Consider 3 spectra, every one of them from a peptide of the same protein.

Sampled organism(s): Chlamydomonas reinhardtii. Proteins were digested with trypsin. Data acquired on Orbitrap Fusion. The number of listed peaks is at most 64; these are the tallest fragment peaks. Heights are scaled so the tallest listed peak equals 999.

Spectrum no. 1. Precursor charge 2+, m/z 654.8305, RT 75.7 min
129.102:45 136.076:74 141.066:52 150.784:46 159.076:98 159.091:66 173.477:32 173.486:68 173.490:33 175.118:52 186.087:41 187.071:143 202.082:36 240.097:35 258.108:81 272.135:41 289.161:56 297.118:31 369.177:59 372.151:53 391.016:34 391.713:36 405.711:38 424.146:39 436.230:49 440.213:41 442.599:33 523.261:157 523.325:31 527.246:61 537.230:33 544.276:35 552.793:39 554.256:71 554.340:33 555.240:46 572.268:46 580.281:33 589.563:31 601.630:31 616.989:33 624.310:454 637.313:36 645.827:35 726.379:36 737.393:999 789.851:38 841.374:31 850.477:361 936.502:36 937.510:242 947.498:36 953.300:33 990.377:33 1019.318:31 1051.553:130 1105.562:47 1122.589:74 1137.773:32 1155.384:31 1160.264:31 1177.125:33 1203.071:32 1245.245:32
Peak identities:
175.12: y1 +R
289.16: y2 +N
436.23: y3 +F
523.26: y4 +S
624.31: y5 +T
737.39: y6 +I
850.48: y7 +I
937.51: y8 +S
1051.55: y9 +N
1122.59: y10 +A
187.07: b2 +GE
258.11: b3 +A
372.15: b4 +N
572.27: b6 +SI
272.14: y2-NH3
1105.56: y10-NH3
552.79: y10-H2O^2
240.10: b3-H2O
554.26: b6-H2O
555.24: b6-NH3
159.08: a2
645.83: precursor-H2O^2
186.09: internal-AN
202.08: internal-NS
Assignment: GEANSIITSFNR, 0.99

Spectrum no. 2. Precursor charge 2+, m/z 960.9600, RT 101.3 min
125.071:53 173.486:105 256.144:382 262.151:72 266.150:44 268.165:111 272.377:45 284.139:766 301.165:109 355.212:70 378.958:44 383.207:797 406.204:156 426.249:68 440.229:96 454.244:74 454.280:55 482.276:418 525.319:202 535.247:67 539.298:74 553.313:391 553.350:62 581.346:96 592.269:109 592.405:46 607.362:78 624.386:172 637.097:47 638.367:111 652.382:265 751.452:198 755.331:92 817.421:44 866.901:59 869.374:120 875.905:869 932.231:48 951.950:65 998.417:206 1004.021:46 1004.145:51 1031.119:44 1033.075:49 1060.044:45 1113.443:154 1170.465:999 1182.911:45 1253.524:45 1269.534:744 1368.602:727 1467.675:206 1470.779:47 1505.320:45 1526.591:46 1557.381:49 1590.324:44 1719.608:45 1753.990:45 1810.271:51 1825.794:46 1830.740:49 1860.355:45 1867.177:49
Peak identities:
262.15: y2 +SR
406.20: y4 +GS
535.25: y5 +E
592.27: y6 +G
755.33: y7 +Y
869.37: y8 +N
998.42: y9 +E
1113.44: y10 +D
1170.47: y11 +G
1269.53: y12 +V
1368.60: y13 +V
1467.68: y14 +V
875.91: y16^2 +PW
268.17: b3 +GLP
454.24: b4 +W
553.31: b5 +V
652.38: b6 +V
751.45: b7 +V
866.90: y16-H2O^2
426.25: a4
525.32: a5
624.39: a6
951.95: precursor-H2O^2
256.14: internal-PW-CO
284.14: internal-PW
383.21: internal-PWV
482.28: internal-PWVV
581.35: internal-PWVVV
638.37: internal-PWVVVG
Assignment: GLPWVVVGDENYGEGSSR, 0.99

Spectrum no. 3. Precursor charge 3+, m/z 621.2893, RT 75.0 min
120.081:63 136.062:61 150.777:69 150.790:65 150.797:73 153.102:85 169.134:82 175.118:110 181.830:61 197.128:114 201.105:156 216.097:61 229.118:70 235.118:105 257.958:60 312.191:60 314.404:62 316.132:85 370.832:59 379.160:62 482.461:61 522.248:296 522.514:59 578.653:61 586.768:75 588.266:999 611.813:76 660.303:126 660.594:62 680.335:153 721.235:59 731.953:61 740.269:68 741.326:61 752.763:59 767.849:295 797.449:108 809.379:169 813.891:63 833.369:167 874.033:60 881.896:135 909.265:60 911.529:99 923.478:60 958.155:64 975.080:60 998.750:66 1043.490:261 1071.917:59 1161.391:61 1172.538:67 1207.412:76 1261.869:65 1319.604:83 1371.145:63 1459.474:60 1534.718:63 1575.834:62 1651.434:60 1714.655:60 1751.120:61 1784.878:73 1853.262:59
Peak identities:
175.12: y1 +R
680.34: y5
809.38: y6 +E
1043.49: y8 +PH
522.25: y8^2
1172.54: y9 +E
586.77: y9^2
1319.60: y10 +F
660.30: y10^2
767.85: y12^2 +SQ
833.37: y13^2 +M
881.90: y14^2 +P
588.27: y14^3
197.13: b2 +VP
169.13: a2
316.13: internal-PMS
120.08: F immonium
Assignment: VPMSQFEPHEYLNDR, 0.99

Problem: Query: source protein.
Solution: Aconitate hydratase, mitochondrial (CHLRE_01g042750v5, A0A2K3E7I5).

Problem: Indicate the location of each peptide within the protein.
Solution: VPMSQFEPHEYLNDR (61-75), GEANSIITSFNR (504-515), GLPWVVVGDENYGEGSSR (698-715).

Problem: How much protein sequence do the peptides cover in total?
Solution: Of the 828 residues in the protein, the peptides cover 45, or 5%.